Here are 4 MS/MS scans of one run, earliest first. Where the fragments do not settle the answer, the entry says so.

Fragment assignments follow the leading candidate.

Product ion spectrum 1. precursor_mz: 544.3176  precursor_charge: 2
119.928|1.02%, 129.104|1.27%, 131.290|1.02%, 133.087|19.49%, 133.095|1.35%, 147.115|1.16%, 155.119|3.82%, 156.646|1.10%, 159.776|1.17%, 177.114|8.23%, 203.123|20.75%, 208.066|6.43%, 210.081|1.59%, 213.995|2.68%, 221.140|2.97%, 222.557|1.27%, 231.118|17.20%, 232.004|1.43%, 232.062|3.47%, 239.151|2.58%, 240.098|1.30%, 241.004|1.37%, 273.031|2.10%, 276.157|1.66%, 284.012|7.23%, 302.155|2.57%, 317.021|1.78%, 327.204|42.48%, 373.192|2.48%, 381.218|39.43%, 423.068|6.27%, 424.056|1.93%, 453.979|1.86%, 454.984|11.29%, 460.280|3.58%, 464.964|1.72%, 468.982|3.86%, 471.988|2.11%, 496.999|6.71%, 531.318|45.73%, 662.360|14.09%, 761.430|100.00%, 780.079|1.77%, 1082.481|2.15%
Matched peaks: 129.104 y(1)-18; 147.115 y(1); 203.123 int(VM-28); 231.118 int(VM); 276.157 y(2); 302.155 int(VMA); 373.192 int(VMAA); 381.218 y(7)^2+; 460.280 y(4); 531.318 y(5); 662.360 y(6); 761.430 y(7)
Interpretation: (ac)-KRVMAAIEK (confidence 75%)

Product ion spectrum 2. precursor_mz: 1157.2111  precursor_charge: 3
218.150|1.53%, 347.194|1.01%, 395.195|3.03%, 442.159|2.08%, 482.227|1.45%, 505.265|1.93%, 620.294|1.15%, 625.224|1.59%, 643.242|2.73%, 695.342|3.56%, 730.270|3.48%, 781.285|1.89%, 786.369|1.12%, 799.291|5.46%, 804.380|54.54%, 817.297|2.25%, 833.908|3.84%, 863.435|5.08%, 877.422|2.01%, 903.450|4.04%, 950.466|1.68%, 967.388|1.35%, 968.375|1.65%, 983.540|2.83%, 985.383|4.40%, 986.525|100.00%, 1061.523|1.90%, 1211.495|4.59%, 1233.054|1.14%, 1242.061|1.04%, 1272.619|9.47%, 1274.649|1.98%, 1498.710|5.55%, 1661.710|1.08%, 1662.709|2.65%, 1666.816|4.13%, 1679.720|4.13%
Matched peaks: 218.150 y(2); 347.194 y(3); 395.195 int(PAPE); 505.265 y(5); 620.294 y(6); 786.369 y(8)-18; 804.380 y(8); 833.908 y(17)^2+; 877.422 y(18)^2+; 903.450 y(9); 1061.523 y(11); 1242.061 y(25)-17^2+; 1272.619 y(13); 1498.710 y(15); 1666.816 y(17)
Interpretation: SSIADASPIKQENSSNSSPAPEPNSAVPSDGTEAK (confidence 90%)

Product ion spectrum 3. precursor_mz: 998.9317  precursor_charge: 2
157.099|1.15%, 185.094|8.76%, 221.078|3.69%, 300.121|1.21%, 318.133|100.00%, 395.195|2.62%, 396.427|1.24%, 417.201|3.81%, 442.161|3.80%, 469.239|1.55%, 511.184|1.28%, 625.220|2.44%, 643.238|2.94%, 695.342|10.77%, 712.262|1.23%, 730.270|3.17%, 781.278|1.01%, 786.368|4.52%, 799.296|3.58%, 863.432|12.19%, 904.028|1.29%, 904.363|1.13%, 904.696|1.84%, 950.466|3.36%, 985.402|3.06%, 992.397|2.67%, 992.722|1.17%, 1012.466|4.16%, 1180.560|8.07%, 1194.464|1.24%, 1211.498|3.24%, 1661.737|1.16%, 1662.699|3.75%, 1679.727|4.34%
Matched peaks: 157.099 int(SP-28); 185.094 int(SP); 221.078 y(2); 300.121 y(3)-18; 318.133 y(3); 395.195 int(PAPE); 417.201 y(4); 442.161 b(4); 511.184 b(5)-18; 643.238 b(6); 712.262 b(7)-18; 730.270 b(7); 786.368 y(8); 799.296 b(8)-18; 985.402 b(10); 1012.466 y(10); 1180.560 y(12); 1194.464 b(12)-17; 1211.498 b(12); 1662.699 b(17)-17; 1679.727 b(17)
Interpretation: (pyro)-QENSSNSSPAPEPNSAVPSD (confidence 90%)

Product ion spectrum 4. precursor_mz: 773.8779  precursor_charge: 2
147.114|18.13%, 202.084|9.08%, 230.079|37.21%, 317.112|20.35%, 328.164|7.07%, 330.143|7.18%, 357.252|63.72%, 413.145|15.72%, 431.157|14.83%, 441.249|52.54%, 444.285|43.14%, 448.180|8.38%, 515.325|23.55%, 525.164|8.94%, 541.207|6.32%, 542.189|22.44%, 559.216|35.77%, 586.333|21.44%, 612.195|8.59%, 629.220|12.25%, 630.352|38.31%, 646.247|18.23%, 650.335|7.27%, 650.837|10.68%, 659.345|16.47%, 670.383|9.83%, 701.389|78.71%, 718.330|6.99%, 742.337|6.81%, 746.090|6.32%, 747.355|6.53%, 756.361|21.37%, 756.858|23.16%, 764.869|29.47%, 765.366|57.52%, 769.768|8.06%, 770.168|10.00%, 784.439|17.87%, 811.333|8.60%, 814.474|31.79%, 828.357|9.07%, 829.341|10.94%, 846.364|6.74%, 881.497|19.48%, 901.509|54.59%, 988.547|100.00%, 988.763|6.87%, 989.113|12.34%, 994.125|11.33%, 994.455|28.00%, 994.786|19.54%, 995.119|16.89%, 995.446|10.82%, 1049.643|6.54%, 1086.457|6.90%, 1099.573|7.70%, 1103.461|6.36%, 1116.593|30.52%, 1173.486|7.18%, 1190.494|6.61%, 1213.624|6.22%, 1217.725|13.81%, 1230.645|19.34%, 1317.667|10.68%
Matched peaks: 147.114 y(1); 202.084 a(2); 230.079 b(2); 317.112 b(3); 330.143 int(SNQ); 357.252 y(3); 413.145 b(4)-18; 431.157 b(4); 444.285 y(4); 515.325 y(5); 541.207 b(5)-18; 542.189 b(5)-17; 559.216 b(5); 629.220 b(6)-17; 630.352 y(6); 646.247 b(6); 650.335 y(13)-18^2+; 650.837 y(13)-18^2+ isotope; 659.345 y(13)^2+; 701.389 y(7); 764.869 precursor-18^2+; 765.366 precursor-17^2+; 814.474 y(8); 828.357 b(8)-18; 829.341 b(8)-17; 846.364 b(8); 901.509 y(9); 988.547 y(10); 1099.573 y(11)-17; 1103.461 b(11); 1116.593 y(11); 1173.486 b(12)-17; 1190.494 b(12); 1213.624 y(12)-17; 1230.645 y(12); 1317.667 y(13)
Interpretation: DNSNQSSIADASPIK (confidence 99%)

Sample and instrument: Organism(s): Homo sapiens. Note that fragmentation was by HCD.